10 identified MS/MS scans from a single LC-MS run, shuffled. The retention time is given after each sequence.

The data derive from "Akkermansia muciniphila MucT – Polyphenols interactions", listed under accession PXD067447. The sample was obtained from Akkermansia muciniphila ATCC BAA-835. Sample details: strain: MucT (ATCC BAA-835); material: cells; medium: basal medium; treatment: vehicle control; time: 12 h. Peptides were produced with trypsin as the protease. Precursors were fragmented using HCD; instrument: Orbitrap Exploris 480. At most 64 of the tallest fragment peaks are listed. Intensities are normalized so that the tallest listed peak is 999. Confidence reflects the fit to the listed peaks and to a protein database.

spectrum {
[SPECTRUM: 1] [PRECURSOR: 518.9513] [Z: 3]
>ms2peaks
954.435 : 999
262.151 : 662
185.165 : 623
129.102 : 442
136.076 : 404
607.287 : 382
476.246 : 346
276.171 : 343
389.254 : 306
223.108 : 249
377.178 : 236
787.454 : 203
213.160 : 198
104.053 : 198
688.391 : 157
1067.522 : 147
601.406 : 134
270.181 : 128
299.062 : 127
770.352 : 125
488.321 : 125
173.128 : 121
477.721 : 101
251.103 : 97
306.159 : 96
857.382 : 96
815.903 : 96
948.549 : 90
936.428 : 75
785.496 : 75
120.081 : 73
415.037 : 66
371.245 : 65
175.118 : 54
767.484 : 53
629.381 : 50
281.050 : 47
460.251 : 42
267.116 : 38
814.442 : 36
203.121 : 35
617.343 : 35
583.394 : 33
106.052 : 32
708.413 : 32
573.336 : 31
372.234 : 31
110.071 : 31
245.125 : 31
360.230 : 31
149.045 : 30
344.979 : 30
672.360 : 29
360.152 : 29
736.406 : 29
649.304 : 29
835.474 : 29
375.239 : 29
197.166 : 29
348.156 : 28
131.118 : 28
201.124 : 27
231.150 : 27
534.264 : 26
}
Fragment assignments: 175.12 = y1; 262.15 = y2; 377.18 = y3; 476.25 = y4; 607.29 = y5; 770.35 = y6; 857.38 = y7; 954.44 = y8; 477.72 = y8^2; 1067.52 = y9; 534.26 = y9^2; 213.16 = b2; 360.23 = b3; 488.32 = b4; 601.41 = b5; 785.50 = b7; 948.55 = b8; 245.13 = y2-17; 360.15 = y3-17; 936.43 = y8-18; 583.39 = b5-18; 767.48 = b7-18; 185.17 = a2; 223.11 = internal SY-28; 251.10 = internal SY; 276.17 = internal FK; 348.16 = internal PSY; 375.24 = internal VFK; 389.25 = internal FKI; 104.05 = Imm-M; 120.08 = Imm-F; 136.08 = Imm-Y
Sequence: LVFKIPSYMVDSR (confident, 99%)
tR = 34.4 min

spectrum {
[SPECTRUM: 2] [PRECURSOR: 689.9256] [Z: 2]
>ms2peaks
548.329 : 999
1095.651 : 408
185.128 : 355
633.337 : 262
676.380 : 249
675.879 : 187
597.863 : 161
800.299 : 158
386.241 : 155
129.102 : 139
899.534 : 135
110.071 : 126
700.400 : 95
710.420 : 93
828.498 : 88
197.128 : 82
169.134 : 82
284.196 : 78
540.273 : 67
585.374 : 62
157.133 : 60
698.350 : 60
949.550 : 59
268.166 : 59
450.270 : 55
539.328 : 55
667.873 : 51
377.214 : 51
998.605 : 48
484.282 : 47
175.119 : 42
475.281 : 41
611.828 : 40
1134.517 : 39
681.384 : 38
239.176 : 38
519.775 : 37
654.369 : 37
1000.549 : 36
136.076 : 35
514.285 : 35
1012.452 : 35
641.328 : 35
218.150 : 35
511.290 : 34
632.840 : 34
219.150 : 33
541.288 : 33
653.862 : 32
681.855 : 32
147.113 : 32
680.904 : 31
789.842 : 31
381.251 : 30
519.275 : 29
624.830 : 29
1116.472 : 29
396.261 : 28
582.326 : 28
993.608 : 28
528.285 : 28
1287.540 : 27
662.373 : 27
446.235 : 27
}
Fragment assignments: 147.11 = y1; 218.15 = y2; 386.24 = y4; 585.37 = y6; 700.40 = y7; 828.50 = y8; 899.53 = y9; 450.27 = y9^2; 998.61 = y10; 1095.65 = y11; 548.33 = y11^2; 597.86 = y12^2; 185.13 = b2; 284.20 = b3; 381.25 = b4; 993.61 = b10; 129.10 = y1-18; 539.33 = y11-18^2; 157.13 = a2; 169.13 = internal VP-28; 197.13 = internal VP; 268.17 = internal AVP; 396.26 = internal PVAK; 511.29 = internal PVAKD; 582.33 = internal PVAKDA
Sequence: LAVPVAKDAKPAAK (confident, 99%)
Likely co-fragmented peptide: LRKCQNCGSSTPGHTACPNCGTYTTR, 4+, precursor 689.81. Ions: 175.12 = y1; 377.21 = y3; 641.33 = y5; 698.35 = y6; 1012.45 = y9; 1287.54 = y12
tR = 11.0 min

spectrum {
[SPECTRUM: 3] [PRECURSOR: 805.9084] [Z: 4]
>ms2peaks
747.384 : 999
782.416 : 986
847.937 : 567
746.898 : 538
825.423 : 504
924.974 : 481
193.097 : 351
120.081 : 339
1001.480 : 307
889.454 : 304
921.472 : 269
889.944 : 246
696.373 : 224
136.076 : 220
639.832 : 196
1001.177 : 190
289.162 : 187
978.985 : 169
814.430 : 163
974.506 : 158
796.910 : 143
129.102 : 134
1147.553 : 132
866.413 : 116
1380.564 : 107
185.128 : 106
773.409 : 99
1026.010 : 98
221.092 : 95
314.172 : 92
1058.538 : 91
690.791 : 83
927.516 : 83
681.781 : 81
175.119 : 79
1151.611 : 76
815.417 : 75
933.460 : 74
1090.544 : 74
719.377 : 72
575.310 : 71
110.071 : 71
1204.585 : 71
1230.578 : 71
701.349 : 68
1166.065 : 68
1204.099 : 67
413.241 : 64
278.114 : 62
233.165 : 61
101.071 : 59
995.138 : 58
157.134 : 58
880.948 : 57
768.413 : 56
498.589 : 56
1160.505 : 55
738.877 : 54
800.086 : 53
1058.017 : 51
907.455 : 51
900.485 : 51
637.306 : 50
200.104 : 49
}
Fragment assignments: 175.12 = y1; 289.16 = y2; 907.46 = y8; 747.38 = y13^2; 498.59 = y13^3; 796.91 = y14^2; 825.42 = y15^2; 889.45 = y16^2; 924.97 = y17^2; 974.51 = y18^2; 1026.01 = y19^2; 1147.55 = y21^2; 1204.10 = y22^2; 185.13 = b2; 314.17 = b3; 413.24 = b4; 701.35 = b7; 814.43 = b8; 927.52 = b9; 880.95 = y16-17^2; 157.13 = a2; 193.10 = internal YG-28; 200.10 = internal AQ; 221.09 = internal YG; 278.11 = internal YGG; 101.07 = Imm-Q; 120.08 = Imm-F; 136.08 = Imm-Y
Sequence: LAEVSSNIIDQCVAQGVPFGREYGGLLDNR (confident, 99%)
tR = 46.3 min

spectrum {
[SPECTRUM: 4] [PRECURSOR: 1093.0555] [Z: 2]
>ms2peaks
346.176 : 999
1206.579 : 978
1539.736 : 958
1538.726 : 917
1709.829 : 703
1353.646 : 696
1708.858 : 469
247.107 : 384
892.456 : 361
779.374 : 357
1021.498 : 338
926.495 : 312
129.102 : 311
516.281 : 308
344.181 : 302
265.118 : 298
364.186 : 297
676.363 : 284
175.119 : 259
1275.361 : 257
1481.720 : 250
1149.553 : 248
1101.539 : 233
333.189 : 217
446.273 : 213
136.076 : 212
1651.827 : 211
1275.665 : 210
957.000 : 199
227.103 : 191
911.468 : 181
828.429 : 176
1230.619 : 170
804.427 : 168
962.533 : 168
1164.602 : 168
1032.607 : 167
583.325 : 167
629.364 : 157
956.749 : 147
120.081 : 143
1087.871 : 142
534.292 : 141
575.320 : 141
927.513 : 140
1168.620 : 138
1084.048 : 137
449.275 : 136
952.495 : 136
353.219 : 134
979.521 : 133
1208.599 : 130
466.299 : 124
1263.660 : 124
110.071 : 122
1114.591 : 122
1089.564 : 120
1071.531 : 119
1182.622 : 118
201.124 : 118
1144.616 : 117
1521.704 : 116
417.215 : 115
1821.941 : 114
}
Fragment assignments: 175.12 = y1; 333.19 = y3; 446.27 = y4; 575.32 = y5; 676.36 = y6; 779.37 = y7; 892.46 = y8; 1021.50 = y9; 1149.55 = y10; 1206.58 = y11; 1353.65 = y12; 1481.72 = y13; 1538.73 = y14; 1651.83 = y15; 911.47 = y17^2; 265.12 = b2; 364.19 = b3; 534.29 = b5; 979.52 = b9; 1164.60 = b11; 1521.70 = y14-17; 952.50 = y18-17^2; 247.11 = b2-18; 346.18 = b3-18; 516.28 = b5-18; 629.36 = b6-18; 1084.05 = prec-18^2; 201.12 = internal TV; 344.18 = internal TEL; 120.08 = Imm-F; 136.08 = Imm-Y; 1539.74 = y14+i
Sequence: YTVIGLGQFGQELCTELSAR (confident, 99%)
tR = 53.5 min

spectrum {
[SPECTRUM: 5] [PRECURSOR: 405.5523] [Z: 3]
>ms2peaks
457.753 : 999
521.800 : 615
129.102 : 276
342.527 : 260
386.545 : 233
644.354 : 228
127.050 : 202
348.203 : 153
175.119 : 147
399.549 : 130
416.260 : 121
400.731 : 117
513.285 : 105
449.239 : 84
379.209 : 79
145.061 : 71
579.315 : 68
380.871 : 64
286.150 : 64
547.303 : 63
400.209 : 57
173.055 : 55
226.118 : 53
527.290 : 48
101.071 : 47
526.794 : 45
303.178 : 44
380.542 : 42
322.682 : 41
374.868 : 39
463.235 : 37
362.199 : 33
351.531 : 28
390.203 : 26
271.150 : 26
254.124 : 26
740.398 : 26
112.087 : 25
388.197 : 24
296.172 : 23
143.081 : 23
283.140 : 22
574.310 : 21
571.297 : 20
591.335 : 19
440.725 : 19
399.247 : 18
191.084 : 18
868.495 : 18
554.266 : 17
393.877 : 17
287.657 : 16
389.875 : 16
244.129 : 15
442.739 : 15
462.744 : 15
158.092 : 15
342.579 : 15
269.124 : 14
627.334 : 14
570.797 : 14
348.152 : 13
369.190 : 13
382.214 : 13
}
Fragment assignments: 175.12 = y1; 303.18 = y2; 416.26 = y3; 547.30 = y4; 644.35 = y5; 322.68 = y5^2; 400.73 = y6^2; 457.75 = y7^2; 521.80 = y8^2; 348.20 = y8^3; 579.32 = y9^2; 386.55 = y9^3; 173.06 = b2; 571.30 = b5; 286.15 = b5^2; 158.09 = y1-17; 627.33 = y5-17; 449.24 = y7-17^2; 513.29 = y8-17^2; 570.80 = y9-17^2; 283.14 = b3-18; 554.27 = b5-17; 145.06 = a2; 399.55 = prec-18^3; 244.13 = internal DK; 271.15 = internal NR; 399.25 = internal KNR; 101.07 = Imm-Q; 112.09 = Imm-R-17
Sequence: GDKNRPMLQR (confident, 99%)
tR = 8.1 min

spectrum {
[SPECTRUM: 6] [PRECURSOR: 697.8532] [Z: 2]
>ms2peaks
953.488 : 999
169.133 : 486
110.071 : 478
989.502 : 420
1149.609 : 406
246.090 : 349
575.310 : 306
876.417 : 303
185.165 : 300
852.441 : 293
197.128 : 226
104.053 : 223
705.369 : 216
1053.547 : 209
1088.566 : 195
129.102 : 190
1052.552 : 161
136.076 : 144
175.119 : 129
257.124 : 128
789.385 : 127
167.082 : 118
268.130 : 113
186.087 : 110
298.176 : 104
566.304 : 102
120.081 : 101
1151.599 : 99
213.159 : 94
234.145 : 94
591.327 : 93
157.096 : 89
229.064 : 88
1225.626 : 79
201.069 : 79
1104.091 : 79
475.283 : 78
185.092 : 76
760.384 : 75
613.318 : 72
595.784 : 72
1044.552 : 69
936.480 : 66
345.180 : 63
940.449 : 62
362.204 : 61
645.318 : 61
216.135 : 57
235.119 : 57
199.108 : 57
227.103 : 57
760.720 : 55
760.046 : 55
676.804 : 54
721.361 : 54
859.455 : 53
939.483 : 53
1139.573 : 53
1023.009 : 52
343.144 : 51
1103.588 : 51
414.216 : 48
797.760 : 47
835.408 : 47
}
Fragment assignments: 175.12 = y1; 591.33 = y5; 705.37 = y6; 852.44 = y7; 953.49 = y8; 1052.55 = y9; 1149.61 = y10; 575.31 = y10^2; 246.09 = b2; 343.14 = b3; 835.41 = y7-17; 566.30 = y10-18^2; 229.06 = b2-17; 298.18 = internal PVT; 104.05 = Imm-M; 120.08 = Imm-F; 1053.55 = y9+i
Sequence: MNPVTFNCTVLR (confident, 99%)
Likely co-fragmented peptide: PSTPEPHEQWYVLHVLSGQENSVR, 4+, precursor 698.10. Ions: 185.09 = b2; 789.39 = y7; 876.42 = y8; 989.50 = y9; 1088.57 = y10; 1225.63 = y11
tR = 33.0 min

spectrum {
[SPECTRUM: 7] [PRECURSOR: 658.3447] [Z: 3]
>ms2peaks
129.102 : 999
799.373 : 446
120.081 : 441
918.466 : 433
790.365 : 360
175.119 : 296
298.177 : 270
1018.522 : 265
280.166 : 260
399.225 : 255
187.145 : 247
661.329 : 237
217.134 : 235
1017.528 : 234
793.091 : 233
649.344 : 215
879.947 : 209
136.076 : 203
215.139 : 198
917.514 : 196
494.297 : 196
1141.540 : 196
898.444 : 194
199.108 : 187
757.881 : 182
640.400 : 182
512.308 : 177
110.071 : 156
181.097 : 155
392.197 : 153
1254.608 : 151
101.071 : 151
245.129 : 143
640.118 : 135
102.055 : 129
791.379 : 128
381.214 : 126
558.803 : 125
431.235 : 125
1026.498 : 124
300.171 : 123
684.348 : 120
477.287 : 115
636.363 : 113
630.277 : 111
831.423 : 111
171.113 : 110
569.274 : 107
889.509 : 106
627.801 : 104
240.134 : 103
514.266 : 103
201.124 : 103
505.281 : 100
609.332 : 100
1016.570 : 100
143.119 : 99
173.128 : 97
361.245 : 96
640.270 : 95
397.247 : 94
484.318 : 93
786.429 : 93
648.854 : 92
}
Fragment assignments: 175.12 = y1; 569.27 = y4; 799.37 = y6; 898.44 = y7; 1026.50 = y8; 1141.54 = y9; 1254.61 = y10; 627.80 = y10^2; 684.35 = y11^2; 757.88 = y12^2; 831.42 = y13^2; 879.95 = y14^2; 215.14 = b2; 187.15 = a2; 392.20 = internal PFF; 505.28 = internal PFFL; 101.07 = Imm-Q; 102.06 = Imm-E; 110.07 = Imm-H; 120.08 = Imm-F
Sequence: ITPFFLLDQVTEEQHR (confident, 99%)
tR = 44.9 min

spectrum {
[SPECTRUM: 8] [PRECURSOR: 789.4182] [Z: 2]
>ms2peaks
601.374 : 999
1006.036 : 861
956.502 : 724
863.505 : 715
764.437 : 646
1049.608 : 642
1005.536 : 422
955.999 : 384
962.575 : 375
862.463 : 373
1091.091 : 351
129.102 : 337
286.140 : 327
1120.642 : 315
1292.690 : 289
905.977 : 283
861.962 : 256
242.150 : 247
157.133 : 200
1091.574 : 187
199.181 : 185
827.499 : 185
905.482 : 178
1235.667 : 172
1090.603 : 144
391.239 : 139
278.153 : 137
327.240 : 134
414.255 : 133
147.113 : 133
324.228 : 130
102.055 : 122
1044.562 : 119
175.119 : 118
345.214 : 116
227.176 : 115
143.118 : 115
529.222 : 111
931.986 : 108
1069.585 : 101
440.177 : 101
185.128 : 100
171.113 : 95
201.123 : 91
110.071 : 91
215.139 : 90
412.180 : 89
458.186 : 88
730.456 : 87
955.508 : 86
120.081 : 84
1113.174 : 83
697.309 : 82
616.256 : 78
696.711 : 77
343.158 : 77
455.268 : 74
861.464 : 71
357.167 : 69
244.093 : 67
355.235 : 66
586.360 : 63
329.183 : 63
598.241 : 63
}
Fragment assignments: 147.11 = y1; 278.15 = y2; 391.24 = y3; 601.37 = y5; 764.44 = y6; 863.51 = y7; 962.58 = y8; 1049.61 = y9; 1120.64 = y10; 1235.67 = y11; 1292.69 = y12; 286.14 = b3; 343.16 = b4; 458.19 = b5; 529.22 = b6; 616.26 = b7; 129.10 = y1-18; 440.18 = b5-18; 598.24 = b7-18; 697.31 = b8-18; 143.12 = internal LG-28; 171.11 = internal LG; 199.18 = internal LL-28; 227.18 = internal LL; 244.09 = internal GDA; 324.23 = internal PLL; 455.27 = internal PLLM
Sequence: GDLGDASVVYPLLMK (confident, 99%)
tR = 39.7 min

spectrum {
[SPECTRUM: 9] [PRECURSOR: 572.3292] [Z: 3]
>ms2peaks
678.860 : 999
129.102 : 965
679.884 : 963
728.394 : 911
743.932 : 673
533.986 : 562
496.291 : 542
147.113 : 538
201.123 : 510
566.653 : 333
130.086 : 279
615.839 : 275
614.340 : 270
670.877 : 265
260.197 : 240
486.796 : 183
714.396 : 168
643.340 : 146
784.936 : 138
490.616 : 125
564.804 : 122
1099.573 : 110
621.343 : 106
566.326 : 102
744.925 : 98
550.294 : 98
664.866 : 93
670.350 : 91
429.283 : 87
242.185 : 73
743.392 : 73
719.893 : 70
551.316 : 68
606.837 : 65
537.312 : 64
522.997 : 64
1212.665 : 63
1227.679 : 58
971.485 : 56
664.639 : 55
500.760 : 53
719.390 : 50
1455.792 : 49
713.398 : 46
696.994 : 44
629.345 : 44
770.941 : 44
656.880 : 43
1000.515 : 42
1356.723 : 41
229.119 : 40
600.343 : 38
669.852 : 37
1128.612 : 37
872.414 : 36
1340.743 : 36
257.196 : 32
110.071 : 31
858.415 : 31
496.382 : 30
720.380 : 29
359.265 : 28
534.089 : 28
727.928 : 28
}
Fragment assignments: 147.11 = y1; 260.20 = y2; 359.27 = y3; 429.28 = y8^2; 486.80 = y9^2; 551.32 = y10^2; 615.84 = y11^2; 679.88 = y12^2; 743.93 = y13^2; 496.29 = y13^3; 533.99 = y14^3; 229.12 = b2; 743.39 = b6; 858.42 = b7; 643.34 = b11^2; 1356.72 = b12; 678.86 = b12^2; 1455.79 = b13; 728.39 = b13^2; 784.94 = b14^2; 129.10 = y1-18; 130.09 = y1-17; 242.19 = y2-18; 1212.67 = y11-18; 606.84 = y11-18^2; 1340.74 = y12-18; 670.88 = y12-18^2; 669.85 = b12-18^2; 670.35 = b12-17^2; 719.39 = b13-18^2; 201.12 = a2; 566.33 = prec-18^3; 566.65 = prec-17^3; 257.20 = internal KK; 719.89 = b13-18^2+i
Sequence: DIKKEEDRASLAVIK (confident, 99%)
tR = 16.4 min

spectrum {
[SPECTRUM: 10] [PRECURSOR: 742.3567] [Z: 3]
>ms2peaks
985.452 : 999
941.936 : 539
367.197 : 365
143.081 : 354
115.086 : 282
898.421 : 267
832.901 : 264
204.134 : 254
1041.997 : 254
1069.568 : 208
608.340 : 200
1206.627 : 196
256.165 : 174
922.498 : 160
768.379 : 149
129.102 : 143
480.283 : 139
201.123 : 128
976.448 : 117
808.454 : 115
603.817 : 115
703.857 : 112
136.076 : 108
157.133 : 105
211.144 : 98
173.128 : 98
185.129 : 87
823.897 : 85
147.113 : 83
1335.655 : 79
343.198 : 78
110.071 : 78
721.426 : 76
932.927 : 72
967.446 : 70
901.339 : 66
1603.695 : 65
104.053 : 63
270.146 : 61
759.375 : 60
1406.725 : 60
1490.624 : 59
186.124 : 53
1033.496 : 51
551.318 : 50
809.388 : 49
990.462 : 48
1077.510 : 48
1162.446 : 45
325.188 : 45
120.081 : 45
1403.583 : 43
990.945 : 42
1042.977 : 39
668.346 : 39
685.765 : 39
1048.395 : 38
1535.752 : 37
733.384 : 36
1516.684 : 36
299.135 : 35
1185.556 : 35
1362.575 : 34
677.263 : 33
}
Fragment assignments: 147.11 = y1; 204.13 = y2; 367.20 = y3; 480.28 = y4; 551.32 = y5; 608.34 = y6; 721.43 = y7; 808.45 = y8; 922.50 = y9; 1069.57 = y10; 1206.63 = y11; 603.82 = y11^2; 703.86 = y13^2; 1535.75 = y14; 768.38 = y14^2; 832.90 = y15^2; 898.42 = y16^2; 941.94 = y17^2; 985.45 = y18^2; 1042.00 = y19^2; 1077.51 = y20^2; 143.08 = b2; 256.17 = b3; 343.20 = b4; 129.10 = y1-18; 186.12 = y2-18; 759.38 = y14-18^2; 823.90 = y15-18^2; 932.93 = y17-18^2; 976.45 = y18-18^2; 325.19 = b4-18; 115.09 = a2; 157.13 = internal AL-28; 173.13 = internal LS-28; 185.13 = internal AL; 201.12 = internal LS; 104.05 = Imm-M; 110.07 = Imm-H; 120.08 = Imm-F; 136.08 = Imm-Y
Sequence: AALSSMEEAEHFNSLGALYGK (confident, 99%)
tR = 33.3 min